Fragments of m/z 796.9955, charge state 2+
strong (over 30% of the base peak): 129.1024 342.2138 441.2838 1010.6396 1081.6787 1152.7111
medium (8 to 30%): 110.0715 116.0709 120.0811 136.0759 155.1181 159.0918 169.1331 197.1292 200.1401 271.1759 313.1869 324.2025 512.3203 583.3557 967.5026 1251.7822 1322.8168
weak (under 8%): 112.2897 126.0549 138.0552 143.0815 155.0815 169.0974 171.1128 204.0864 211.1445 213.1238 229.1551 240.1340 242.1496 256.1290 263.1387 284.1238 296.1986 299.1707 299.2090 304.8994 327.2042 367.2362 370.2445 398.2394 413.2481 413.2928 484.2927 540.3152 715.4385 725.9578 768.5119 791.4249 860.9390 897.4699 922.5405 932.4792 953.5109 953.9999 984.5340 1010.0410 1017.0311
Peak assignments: 143.0815: b2, 169.0974: int AP, 169.1331: int PV-CO, 171.1128: int AV, 197.1292: int PV, 200.1401: int AK, 240.1340: int AAP, 242.1496: int AVA, 271.1759: b3, 296.1986: int PVV, 299.2090: int KAV, 313.1869: int AVAA, 324.2025: b4-H2O, 342.2138: b4, 367.2362: int APVV, 370.2445: int AKAV, 441.2838: b5, 512.3203: b6, 583.3557: b7, 715.4385: y7, 725.9578: y15^2, 1010.6396: y10, 1081.6787: y11, 1152.7111: y12, 1251.7822: y13, 1322.8168: y14
Matches:
1. AAKAVAAPVVAARSVLV, fairly high
Mods: none | Precursor error: -0.6 ppm | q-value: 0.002 | Source protein: Larval cuticle protein A2B (HERILL_LOCUS6310, A0A7R8YT67) | Position in protein: 209-225

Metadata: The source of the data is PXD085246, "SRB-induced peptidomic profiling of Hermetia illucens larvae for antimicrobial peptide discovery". Source organism: Hermetia illucens. Recorded for this sample: material: whole larvae; time: fifth-instar larvae, 24 h after challenge; treatment: untreated control; extract: 8 M urea lysate, ultrafiltration filtrate (peptides). The peptides went into the measurement without being digested by a protease. MS instrument: Q Exactive HF-X | fragmentation: HCD.